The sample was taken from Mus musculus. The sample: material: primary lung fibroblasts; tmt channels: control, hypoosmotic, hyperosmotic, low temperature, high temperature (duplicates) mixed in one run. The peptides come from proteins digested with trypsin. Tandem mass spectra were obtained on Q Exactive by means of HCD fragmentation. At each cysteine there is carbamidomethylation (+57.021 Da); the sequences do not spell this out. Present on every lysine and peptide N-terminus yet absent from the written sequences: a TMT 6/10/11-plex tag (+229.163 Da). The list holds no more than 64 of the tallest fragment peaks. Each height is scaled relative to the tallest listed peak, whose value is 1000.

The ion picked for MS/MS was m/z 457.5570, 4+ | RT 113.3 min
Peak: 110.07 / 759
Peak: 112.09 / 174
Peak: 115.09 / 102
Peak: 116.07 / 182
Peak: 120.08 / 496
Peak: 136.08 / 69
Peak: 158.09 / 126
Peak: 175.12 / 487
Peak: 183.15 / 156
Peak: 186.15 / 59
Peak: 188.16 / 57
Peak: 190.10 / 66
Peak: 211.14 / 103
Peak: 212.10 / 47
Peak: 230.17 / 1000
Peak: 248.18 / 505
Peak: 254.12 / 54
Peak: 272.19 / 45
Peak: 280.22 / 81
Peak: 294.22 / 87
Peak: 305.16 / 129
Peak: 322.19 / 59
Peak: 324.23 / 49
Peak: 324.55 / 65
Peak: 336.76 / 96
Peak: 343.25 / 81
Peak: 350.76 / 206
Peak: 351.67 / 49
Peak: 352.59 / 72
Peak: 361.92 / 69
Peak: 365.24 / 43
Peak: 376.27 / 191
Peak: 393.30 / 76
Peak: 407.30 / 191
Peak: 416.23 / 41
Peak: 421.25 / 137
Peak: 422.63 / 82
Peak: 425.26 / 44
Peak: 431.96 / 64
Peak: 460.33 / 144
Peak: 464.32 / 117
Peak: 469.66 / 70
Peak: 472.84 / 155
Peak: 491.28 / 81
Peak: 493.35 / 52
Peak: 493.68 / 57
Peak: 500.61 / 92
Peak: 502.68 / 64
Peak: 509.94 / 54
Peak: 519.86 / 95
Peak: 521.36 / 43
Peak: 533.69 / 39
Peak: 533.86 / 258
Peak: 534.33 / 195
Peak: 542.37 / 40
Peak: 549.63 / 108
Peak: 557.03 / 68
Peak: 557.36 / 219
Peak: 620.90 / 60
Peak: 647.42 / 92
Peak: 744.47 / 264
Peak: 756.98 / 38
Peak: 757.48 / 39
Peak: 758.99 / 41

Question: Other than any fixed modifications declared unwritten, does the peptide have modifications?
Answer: No modification to report.

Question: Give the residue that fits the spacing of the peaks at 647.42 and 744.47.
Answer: Gap of 97.05 observed, consistent with residue mass 97.05 for proline (P).

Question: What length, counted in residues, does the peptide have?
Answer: 11 residues long.

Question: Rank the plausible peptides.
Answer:
* KLINRPIIVFR: 0.99

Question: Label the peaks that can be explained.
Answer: 230.17 is whole tag | 120.08 is Imm-F | 175.12 is y1 | 744.47 is y6 | 533.86 is b5-NH3++ | 350.76 is b2++ | 534.33 is y4 | 407.30 is b3++ | 112.09 is Imm-R-NH3 | 421.25 is y3 | 305.16 is y2-NH3 | 158.09 is y1-NH3 | 464.32 is b4++ | 647.42 is y5 | 294.22 is b1++ | 469.66 is b8+++ | 361.92 is b5+++ | 431.96 is b7+++ | 502.68 is b9+++ | 620.90 is y10++ | 322.19 is y2 | 324.23 is int(PII) | 542.37 is b5++

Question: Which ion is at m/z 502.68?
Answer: m/z 502.68, ion b9+++, the first 9 residues (KLINRPIIV), charge 3+.

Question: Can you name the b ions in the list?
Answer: b1, b2, b3, b4, b5, b7, b8 and b9.